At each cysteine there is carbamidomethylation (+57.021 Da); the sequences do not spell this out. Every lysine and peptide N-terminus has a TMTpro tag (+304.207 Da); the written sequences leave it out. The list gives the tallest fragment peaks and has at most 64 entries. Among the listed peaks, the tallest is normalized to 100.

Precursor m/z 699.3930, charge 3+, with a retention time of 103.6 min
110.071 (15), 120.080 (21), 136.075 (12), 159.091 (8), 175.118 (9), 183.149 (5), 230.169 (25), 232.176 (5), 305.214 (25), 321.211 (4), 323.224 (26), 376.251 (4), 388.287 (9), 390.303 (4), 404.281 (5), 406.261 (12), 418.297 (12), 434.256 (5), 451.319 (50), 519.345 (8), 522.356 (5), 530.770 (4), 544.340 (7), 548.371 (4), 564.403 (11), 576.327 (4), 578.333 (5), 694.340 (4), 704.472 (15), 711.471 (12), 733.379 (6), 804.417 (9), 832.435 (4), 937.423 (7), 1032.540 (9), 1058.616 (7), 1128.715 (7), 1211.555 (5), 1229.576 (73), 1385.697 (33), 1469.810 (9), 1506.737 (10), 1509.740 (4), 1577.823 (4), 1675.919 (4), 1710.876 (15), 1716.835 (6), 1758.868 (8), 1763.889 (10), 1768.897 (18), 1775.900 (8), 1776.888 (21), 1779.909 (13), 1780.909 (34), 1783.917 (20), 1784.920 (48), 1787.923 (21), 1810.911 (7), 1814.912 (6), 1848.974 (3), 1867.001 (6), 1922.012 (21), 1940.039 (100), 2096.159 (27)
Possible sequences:
1. TLYNNQPIDFLK with a sodium ion in place of a proton (+21.982 Da); the site is not settled 90%
Taxon: Mus musculus; Measured neutral mass: 2095.157 Da
Fragment annotation:
120.080 → immonium F
136.075 → immonium Y
305.214 → cleaved tag
406.261 → b1
451.319 → y1
519.345 → b2
564.403 → y2
711.471 → y3
1058.616 → y6
1385.697 → b9
1577.823 → y10
2096.159 → parent

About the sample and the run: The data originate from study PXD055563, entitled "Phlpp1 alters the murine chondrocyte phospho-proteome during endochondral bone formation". The sample under study is from Mus musculus. Cleaved with trypsin. Analysis was carried out on Orbitrap Fusion Lumos.